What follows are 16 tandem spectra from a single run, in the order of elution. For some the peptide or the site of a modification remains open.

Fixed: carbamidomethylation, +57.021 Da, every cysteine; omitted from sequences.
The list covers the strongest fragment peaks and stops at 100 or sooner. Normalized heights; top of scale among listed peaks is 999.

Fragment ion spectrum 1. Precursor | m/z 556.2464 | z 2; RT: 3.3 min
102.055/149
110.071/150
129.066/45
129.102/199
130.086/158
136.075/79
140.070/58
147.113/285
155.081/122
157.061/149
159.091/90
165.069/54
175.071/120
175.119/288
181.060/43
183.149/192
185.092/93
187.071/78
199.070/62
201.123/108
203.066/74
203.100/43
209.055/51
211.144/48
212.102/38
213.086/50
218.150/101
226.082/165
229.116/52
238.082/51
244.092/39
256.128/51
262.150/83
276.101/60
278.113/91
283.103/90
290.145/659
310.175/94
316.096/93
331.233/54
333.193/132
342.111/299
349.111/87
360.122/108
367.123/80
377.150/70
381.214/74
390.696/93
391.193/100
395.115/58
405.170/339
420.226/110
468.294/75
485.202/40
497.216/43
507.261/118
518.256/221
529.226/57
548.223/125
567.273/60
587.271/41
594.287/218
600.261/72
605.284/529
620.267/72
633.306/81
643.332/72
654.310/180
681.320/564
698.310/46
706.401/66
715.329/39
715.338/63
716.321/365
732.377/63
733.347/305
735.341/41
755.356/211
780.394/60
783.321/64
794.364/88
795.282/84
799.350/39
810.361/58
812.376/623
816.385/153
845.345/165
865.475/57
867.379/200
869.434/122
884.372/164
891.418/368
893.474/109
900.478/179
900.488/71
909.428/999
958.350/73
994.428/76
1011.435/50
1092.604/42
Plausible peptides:
1. SDPGTSGEAYK - strong, 95%
Chemical formula: C46H70N12O20; Bonds covered: 8 of 10
Interpreted peaks: 102.055 imm(E) | 129.102 y1-H2O | 130.086 y1-NH3 | 136.075 imm(Y) | 147.113 y1 | 175.071 a2 | 203.066 b2 | 256.128 int. PGT | 310.175 y2 | 381.214 y3 | 529.226 int. PGTSGE | 567.273 y5 | 654.310 y6 | 755.356 y7 | 794.364 y8-H2O | 812.376 y8 | 891.418 y9-H2O | 909.428 y9

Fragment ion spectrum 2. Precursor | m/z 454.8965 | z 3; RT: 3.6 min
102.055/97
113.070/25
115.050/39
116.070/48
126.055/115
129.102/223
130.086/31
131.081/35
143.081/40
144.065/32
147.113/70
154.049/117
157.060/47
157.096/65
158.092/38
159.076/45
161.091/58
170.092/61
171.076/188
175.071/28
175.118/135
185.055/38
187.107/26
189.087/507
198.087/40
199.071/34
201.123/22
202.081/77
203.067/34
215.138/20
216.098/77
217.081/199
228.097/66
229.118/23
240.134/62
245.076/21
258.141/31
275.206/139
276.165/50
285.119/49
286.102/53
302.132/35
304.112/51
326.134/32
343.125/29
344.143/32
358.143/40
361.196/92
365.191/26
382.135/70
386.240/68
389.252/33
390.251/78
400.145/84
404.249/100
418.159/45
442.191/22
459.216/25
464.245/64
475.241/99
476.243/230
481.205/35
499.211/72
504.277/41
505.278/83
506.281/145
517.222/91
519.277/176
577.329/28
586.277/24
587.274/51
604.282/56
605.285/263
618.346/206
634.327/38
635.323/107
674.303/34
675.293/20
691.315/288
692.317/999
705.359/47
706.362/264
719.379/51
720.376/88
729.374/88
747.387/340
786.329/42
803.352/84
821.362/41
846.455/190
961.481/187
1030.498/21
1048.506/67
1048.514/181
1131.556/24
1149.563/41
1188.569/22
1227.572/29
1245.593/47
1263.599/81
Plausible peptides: no reliable match

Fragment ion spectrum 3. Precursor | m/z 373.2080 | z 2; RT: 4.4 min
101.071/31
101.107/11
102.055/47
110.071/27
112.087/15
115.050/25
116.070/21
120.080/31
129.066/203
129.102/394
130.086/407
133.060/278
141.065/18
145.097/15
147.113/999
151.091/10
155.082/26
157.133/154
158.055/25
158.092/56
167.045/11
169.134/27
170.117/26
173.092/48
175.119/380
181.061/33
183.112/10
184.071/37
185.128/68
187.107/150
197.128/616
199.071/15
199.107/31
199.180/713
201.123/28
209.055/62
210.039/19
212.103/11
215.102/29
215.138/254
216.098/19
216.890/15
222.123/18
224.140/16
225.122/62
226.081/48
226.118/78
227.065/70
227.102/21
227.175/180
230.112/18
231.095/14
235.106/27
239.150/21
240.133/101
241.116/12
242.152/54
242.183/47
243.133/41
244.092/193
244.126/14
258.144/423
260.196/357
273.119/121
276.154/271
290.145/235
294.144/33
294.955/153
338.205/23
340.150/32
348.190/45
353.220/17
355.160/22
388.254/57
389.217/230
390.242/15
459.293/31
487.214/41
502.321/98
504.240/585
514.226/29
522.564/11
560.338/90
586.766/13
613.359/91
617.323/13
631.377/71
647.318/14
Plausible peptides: unidentified

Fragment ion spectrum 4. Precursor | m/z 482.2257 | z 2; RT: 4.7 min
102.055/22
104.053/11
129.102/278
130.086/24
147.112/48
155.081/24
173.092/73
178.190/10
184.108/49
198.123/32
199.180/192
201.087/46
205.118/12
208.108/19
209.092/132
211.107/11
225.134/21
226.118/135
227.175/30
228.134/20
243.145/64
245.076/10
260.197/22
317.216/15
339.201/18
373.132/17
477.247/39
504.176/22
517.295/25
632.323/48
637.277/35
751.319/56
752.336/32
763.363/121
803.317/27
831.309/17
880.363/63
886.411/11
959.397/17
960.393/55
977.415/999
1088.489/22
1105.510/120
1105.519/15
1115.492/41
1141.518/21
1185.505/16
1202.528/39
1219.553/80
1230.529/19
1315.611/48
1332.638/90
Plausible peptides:
1. AEMDEQIK - strong, 90%
Chemical formula: C39H66N10O16S; Bonds covered: 5 of 7
Interpreted peaks: 102.055 imm(E) | 104.053 imm(M) | 129.102 y1-H2O | 130.086 y1-NH3 | 147.112 y1 | 173.092 a2 | 201.087 b2 | 260.197 y2 | 517.295 y4 | 632.323 y5 | 763.363 y6

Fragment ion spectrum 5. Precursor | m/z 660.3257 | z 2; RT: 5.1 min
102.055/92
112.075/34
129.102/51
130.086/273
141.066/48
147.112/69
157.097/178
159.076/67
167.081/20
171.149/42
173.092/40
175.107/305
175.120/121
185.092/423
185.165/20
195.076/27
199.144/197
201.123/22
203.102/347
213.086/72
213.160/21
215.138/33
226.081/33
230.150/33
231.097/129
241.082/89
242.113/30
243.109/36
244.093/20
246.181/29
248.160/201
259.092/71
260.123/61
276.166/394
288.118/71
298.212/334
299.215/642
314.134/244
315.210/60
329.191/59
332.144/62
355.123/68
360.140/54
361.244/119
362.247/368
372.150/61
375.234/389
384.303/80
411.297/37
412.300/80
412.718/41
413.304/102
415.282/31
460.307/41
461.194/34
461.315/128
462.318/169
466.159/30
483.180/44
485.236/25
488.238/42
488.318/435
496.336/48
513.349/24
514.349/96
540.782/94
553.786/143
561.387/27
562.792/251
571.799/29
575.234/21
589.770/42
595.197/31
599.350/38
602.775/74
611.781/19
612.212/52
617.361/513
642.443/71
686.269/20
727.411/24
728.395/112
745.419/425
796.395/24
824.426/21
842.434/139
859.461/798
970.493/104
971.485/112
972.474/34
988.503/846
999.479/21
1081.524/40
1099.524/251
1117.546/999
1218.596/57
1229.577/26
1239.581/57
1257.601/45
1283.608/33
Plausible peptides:
1. TTEENQELVTR - very strong, 99%
Chemical formula: C53H90N16O23; Bonds covered: 10 of 10
Interpreted peaks: 102.055 imm(E) | 175.107 a2 | 175.120 y1 | 185.092 b2-H2O | 185.165 int. LV-CO | 201.123 int. VT | 203.102 b2 | 213.086 int. TE-H2O | 213.160 int. LV | 226.081 int. EN-H2O | 231.097 int. TE | 241.082 int. EE-H2O | 243.109 int. NQ | 244.093 int. EN | 259.092 int. EE | 276.166 y2 | 314.134 b3-H2O | 332.144 b3 | 360.140 int. TEE | 372.150 int. ENQ | 375.234 y3 | 485.236 int. NQEL | 488.318 y4 | 575.234 b5 | 599.350 y5-H2O | 617.361 y5 | 727.411 y6-H2O | 728.395 y6-NH3 | 745.419 y6 | 842.434 y7-NH3 | 859.461 y7 | 970.493 y8-H2O | 971.485 y8-NH3 | 988.503 y8 | 1117.546 y9 | 1218.596 y10

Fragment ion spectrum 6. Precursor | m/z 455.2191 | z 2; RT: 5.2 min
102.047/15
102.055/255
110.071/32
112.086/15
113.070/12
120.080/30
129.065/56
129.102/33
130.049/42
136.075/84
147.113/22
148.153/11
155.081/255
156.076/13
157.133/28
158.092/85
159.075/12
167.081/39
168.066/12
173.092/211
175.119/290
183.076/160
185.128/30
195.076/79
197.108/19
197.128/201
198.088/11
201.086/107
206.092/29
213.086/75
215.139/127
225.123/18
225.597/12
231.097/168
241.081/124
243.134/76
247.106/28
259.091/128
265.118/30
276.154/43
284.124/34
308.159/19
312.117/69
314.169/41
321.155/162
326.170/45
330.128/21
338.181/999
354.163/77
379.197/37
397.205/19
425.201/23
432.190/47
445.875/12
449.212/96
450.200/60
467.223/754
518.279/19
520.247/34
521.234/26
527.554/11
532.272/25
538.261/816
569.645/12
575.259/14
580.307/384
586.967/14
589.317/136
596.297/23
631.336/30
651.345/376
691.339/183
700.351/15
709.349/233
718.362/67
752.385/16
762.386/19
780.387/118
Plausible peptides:
1. EEIAEYR - strong, 85%
2. EAEIEYR - very weak, 5%
The evidence is split between these peptides.
Chemical formula: C39H60N10O15; Bonds covered: 6 of 6
Interpreted peaks (best match): 102.055 a1 | 112.086 imm(R-NH3) | 136.075 imm(Y) | 157.133 int. IA-CO | 158.092 y1-NH3 | 173.092 int. AE-CO | 175.119 y1 | 183.076 int. AE-H2O | 185.128 int. IA | 201.086 int. AE | 215.139 int. EI-CO | 225.123 int. EI-H2O | 231.097 a2 | 241.081 b2-H2O | 243.134 int. EI | 259.091 b2 | 314.169 int. EIA | 321.155 y2-NH3 | 338.181 y2 | 354.163 b3-H2O | 425.201 b4-H2O | 449.212 y3-H2O | 450.200 y3-NH3 | 467.223 y3 | 520.247 y4-H2O | 521.234 y4-NH3 | 538.261 y4 | 651.345 y5 | 780.387 y6

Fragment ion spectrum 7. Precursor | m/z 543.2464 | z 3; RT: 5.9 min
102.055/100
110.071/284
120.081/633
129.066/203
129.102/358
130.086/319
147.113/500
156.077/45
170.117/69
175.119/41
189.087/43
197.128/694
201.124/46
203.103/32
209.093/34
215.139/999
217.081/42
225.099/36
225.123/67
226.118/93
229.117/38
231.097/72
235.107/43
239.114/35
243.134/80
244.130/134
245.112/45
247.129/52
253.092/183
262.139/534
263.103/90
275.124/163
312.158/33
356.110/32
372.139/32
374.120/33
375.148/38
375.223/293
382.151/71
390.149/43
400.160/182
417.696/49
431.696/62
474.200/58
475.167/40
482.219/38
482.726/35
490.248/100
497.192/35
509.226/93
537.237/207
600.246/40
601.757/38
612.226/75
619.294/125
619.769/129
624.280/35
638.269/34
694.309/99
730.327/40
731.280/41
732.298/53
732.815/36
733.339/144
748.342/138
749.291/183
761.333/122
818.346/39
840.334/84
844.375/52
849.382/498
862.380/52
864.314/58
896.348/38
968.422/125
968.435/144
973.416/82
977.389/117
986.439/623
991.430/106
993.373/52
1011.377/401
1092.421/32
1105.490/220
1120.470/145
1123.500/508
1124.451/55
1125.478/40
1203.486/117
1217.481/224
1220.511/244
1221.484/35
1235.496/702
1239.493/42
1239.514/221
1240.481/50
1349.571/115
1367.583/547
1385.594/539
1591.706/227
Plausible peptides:
1. EIFDHHTEEDIDK - very strong, 99%
Chemical formula: C70H102N18O27; Bonds covered: 10 of 12
Interpreted peaks: 102.055 a1 | 110.071 imm(H) | 120.081 imm(F) | 129.102 y1-H2O | 130.086 y1-NH3 | 147.113 y1 | 201.124 int. DI-CO | 203.103 int. TE-CO | 215.139 a2 | 225.099 int. DH-CO | 225.123 b2-H2O | 229.117 int. DI | 231.097 int. TE | 235.107 int. FD-CO | 239.114 int. HT | 243.134 b2 | 244.130 y2-H2O | 245.112 y2-NH3 | 247.129 int. HH-CO | 253.092 int. DH | 262.139 y2 | 263.103 int. FD | 275.124 int. HH | 356.110 int. EED-H2O | 374.120 int. EED | 375.223 y3 | 390.149 int. DHH | 400.160 int. FDH | 431.696 b7-H2O(2+) | 475.167 int. TEED | 490.248 y4 | 537.237 precursor-H2O(3+) | 619.294 y5 | 619.769 y10(2+) | 624.280 b5-H2O | 730.327 y6-H2O | 761.333 b6-H2O | 849.382 y7 | 862.380 b7-H2O | 968.435 y8-H2O | 986.439 y8 | 991.430 b8-H2O | 1105.490 y9-H2O | 1120.470 b9-H2O | 1123.500 y9 | 1220.511 y10-H2O | 1235.496 b10-H2O | 1367.583 y11-H2O | 1385.594 y11

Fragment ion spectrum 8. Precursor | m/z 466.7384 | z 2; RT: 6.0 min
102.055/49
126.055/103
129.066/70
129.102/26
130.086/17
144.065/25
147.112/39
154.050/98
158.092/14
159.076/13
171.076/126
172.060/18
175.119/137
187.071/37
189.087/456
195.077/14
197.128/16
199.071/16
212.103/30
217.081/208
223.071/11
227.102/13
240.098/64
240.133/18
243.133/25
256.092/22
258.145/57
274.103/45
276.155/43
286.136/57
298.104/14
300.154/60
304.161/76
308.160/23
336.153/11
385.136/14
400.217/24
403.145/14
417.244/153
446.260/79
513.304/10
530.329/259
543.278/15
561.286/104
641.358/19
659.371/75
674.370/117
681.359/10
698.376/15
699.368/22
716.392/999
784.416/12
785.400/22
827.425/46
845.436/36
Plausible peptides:
1. SEGELLER - very strong, 99%
Chemical formula: C38H65N11O16; Bonds covered: 7 of 7
Interpreted peaks: 102.055 imm(E) | 158.092 y1-NH3 | 159.076 int. EG-CO | 175.119 y1 | 187.071 int. EG | 189.087 a2 | 199.071 b2-H2O | 217.081 b2 | 243.133 int. EL | 256.092 b3-H2O | 274.103 b3 | 300.154 int. GEL | 304.161 y2 | 385.136 b4-H2O | 400.217 y3-NH3 | 403.145 b4 | 417.244 y3 | 513.304 y4-NH3 | 530.329 y4 | 641.358 y5-H2O | 659.371 y5 | 698.376 y6-H2O | 699.368 y6-NH3 | 716.392 y6 | 827.425 y7-H2O | 845.436 y7

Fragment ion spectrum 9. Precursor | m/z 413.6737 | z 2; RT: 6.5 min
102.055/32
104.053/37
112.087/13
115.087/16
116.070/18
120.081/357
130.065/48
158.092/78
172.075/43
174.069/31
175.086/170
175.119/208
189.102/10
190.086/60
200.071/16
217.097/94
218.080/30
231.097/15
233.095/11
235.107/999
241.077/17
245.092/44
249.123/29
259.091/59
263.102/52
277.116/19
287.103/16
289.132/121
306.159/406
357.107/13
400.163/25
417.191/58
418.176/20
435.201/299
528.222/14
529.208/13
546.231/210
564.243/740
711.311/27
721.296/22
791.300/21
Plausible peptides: none found

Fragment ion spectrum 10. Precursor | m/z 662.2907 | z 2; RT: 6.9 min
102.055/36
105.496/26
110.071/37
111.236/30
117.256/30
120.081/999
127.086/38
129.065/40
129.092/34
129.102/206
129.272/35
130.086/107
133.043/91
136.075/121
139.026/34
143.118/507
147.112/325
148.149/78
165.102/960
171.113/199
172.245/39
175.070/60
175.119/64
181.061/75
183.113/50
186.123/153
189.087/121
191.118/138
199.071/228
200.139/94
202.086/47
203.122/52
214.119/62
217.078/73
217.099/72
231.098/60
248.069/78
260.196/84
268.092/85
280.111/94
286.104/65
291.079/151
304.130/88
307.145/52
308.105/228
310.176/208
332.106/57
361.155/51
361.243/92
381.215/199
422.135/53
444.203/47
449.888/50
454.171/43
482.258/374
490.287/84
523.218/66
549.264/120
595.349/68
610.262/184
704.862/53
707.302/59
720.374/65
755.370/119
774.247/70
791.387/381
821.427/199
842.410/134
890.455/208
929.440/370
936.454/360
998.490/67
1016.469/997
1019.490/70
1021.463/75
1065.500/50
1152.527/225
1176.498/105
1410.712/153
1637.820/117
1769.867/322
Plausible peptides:
1. FCSSSCITAYK - very strong, 99%
Chemical formula: C56H86N14O19S2; Bonds covered: 10 of 10
Interpreted peaks: 120.081 imm(F) | 129.102 y1-H2O | 130.086 y1-NH3 | 133.043 imm(C(cam)) | 136.075 imm(Y) | 147.112 y1 | 280.111 a2 | 308.105 b2 | 310.176 y2 | 361.155 int. SCI | 381.215 y3 | 422.135 int. CSSS | 482.258 y4 | 595.349 y5 | 755.370 y6 | 842.410 y7 | 929.440 y8 | 1016.469 y9 | 1176.498 y10

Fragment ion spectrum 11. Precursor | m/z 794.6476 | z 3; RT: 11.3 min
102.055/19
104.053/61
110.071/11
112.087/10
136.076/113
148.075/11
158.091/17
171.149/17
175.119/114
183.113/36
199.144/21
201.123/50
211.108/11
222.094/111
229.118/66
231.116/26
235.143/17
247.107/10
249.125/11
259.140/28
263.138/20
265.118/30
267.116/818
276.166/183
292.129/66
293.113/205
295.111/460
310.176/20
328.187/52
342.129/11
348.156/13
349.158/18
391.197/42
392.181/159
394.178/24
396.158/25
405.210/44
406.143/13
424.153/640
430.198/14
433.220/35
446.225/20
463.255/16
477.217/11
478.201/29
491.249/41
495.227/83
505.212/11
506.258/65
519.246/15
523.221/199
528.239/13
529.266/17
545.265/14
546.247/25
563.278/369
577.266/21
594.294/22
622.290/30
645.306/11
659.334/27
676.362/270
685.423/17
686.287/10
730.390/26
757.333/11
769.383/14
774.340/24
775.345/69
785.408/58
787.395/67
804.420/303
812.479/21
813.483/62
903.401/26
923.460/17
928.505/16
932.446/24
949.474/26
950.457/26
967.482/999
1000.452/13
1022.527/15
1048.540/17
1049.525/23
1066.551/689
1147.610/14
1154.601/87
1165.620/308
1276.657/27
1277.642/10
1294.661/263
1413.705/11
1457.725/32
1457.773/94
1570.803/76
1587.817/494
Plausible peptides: unassigned

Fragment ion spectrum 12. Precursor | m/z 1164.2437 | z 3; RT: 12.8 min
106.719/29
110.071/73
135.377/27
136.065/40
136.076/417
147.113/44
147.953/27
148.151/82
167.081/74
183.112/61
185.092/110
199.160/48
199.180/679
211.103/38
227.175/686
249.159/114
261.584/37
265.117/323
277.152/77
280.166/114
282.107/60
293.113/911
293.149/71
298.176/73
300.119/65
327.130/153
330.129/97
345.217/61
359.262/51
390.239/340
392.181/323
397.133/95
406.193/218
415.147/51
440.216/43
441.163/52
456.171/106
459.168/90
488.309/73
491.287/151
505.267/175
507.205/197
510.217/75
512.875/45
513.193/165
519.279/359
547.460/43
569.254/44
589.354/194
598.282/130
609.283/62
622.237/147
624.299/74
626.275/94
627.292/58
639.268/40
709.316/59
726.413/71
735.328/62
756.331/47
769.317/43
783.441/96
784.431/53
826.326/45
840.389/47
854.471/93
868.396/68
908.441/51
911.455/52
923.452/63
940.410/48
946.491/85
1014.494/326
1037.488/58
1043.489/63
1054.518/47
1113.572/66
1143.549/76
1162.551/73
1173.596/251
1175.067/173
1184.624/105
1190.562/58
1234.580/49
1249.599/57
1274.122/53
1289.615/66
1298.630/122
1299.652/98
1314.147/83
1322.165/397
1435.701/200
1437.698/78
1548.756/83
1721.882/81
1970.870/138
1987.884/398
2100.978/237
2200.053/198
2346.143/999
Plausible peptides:
1. IIYEVDDPSLPNDEGITALHNAVCAGHTEIVK - very strong, 99%
Chemical formula: C152H240N40O52S; Bonds covered: 17 of 31
Interpreted peaks: 110.071 imm(H) | 136.076 imm(Y) | 147.113 y1 | 167.081 int. PS-H2O | 185.092 int. PS | 199.180 a2 | 227.175 b2 | 249.159 int. IY-CO | 265.117 int. YE-CO | 277.152 int. IY | 280.166 int. PSL-H2O | 282.107 int. DPS-H2O | 293.113 int. YE | 298.176 int. PSL | 300.119 int. DPS | 327.130 int. PND | 330.129 int. VDD | 359.262 y3 | 390.239 b3 | 392.181 int. YEV | 406.193 int. IYE | 415.147 int. DDPS | 440.216 int. LPND | 456.171 int. PNDE | 459.168 int. EVDD | 488.309 y4 | 491.287 a4 | 505.267 int. IYEV | 507.205 int. YEVD | 513.193 int. PNDEG | 519.279 b4 | 589.354 y5 | 624.299 int. PSLPND | 626.275 int. PNDEGI | 726.413 y6 | 783.441 y7 | 854.471 y8 | 1014.494 y9 | 1113.572 y10 | 1173.596 y22(2+) | 1184.624 y11 | 1298.630 y12 | 1322.165 y25(2+) | 1435.701 y13 | 2346.143 y22

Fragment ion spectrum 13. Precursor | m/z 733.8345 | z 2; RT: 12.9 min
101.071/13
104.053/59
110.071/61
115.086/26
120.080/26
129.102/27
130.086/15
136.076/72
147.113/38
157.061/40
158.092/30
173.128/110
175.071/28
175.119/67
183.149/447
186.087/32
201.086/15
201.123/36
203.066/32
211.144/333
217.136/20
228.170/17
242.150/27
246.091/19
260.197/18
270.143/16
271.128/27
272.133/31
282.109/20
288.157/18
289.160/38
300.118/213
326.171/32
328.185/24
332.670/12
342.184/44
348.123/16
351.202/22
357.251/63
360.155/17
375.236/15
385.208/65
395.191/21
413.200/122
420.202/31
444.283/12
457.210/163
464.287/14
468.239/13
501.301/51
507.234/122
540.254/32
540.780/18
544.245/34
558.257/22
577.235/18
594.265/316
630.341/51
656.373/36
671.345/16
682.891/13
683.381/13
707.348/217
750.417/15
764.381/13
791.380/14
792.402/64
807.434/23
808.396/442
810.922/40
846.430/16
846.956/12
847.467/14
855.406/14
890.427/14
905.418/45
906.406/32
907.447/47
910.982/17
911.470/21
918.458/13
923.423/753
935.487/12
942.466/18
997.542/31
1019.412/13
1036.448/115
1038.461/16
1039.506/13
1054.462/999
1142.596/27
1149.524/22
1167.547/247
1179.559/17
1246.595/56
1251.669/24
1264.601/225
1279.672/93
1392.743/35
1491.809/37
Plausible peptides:
1. SDPLMDTLSSMNR - very strong, 99%
Chemical formula: C58H99N17O23S2; Bonds covered: 11 of 12
Interpreted peaks: 104.053 imm(M) | 158.092 y1-NH3 | 173.128 int. LS-CO | 175.071 a2 | 175.119 y1 | 183.149 int. PL-CO | 201.123 int. LS | 203.066 b2 | 211.144 int. PL | 246.091 int. MN | 270.143 int. LSS-H2O | 272.133 y2-NH3 | 282.109 b3-H2O | 288.157 int. LSS | 289.160 y2 | 300.118 b3 | 326.171 int. DPL | 342.184 int. PLM | 348.123 int. MDT | 360.155 int. LMD | 385.208 a4 | 395.191 b4-H2O | 413.200 b4 | 420.202 y3 | 457.210 int. DPLM | 507.234 y4 | 544.245 b5 | 558.257 int. PLMDT | 577.235 y5-NH3 | 594.265 y5 | 671.345 int. PLMDTL | 707.348 y6 | 808.396 y7 | 905.418 y8-H2O | 923.423 y8 | 1036.448 y9-H2O | 1054.462 y9 | 1167.547 y10 | 1246.595 y11-H2O | 1264.601 y11

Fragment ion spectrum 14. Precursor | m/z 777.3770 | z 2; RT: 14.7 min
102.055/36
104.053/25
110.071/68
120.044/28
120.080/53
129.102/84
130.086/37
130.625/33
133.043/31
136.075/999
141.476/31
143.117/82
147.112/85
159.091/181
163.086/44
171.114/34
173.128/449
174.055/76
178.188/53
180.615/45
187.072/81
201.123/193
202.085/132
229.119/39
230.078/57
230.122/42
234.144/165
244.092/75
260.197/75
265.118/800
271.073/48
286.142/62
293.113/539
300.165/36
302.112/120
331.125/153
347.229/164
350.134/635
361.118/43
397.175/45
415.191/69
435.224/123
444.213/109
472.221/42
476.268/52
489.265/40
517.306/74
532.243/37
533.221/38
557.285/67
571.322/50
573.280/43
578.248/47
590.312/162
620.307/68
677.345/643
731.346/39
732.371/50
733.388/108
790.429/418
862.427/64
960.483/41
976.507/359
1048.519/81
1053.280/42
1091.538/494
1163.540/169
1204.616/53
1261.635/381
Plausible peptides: unassigned

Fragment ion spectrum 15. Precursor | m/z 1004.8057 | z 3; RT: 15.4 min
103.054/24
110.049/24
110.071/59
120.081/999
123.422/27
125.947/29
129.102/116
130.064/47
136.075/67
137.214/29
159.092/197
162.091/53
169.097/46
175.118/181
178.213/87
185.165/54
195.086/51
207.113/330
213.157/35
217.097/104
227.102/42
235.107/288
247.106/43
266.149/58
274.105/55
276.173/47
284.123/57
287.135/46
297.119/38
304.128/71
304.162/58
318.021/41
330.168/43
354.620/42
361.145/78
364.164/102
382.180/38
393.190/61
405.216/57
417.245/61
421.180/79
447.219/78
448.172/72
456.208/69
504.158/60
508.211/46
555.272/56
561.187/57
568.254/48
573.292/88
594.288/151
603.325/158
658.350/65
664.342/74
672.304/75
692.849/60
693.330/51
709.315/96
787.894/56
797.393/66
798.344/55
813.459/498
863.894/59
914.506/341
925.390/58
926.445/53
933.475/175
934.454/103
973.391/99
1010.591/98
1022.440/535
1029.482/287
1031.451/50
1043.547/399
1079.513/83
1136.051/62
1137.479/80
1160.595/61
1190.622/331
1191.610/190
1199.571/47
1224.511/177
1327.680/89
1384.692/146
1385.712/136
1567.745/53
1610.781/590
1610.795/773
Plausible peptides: no confident match
A peptide near this m/z would explain some peaks: FKEPPAFGPMCDLLWSDPSEDFGNEK/3 at m/z 1005.12, with 276.173 b2 | 405.216 b3 | 447.219 y4 | 594.288 y5 | 709.315 y6 | 925.390 y8 | 1022.440 y9

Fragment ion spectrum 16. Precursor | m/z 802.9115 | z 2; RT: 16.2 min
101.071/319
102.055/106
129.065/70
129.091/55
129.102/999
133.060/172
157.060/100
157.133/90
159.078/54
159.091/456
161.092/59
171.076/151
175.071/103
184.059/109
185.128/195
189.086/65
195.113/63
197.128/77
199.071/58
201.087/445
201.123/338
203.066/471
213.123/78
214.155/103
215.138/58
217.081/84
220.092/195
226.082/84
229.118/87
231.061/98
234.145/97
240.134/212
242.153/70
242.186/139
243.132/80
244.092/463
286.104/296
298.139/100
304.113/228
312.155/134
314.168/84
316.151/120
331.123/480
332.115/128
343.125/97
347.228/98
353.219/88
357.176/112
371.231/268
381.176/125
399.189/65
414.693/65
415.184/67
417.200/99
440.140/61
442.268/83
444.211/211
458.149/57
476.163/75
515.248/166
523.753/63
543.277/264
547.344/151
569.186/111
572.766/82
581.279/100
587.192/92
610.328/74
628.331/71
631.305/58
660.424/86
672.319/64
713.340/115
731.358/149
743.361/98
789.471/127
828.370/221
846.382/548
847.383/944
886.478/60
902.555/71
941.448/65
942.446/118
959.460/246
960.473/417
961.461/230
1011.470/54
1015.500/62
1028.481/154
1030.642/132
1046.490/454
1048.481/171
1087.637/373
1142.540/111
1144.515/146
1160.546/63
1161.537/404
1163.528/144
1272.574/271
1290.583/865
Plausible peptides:
1. DDTWGGAIEISILSK - strong, 90%
Chemical formula: C71H113N17O25; Bonds covered: 8 of 14
Interpreted peaks: 102.055 imm(E) | 129.102 y1-H2O | 159.091 imm(W) | 203.066 a2 | 231.061 b2 | 234.145 y2 | 304.113 a3 | 347.228 y3 | 547.344 y5 | 660.424 y6 | 789.471 y7 | 902.555 y8 | 1087.637 y11

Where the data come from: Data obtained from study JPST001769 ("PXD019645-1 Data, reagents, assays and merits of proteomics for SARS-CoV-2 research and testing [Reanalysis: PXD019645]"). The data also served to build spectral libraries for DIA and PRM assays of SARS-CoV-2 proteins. Cleavage enzyme: trypsin. Instrument for these spectra: Orbitrap Fusion Lumos.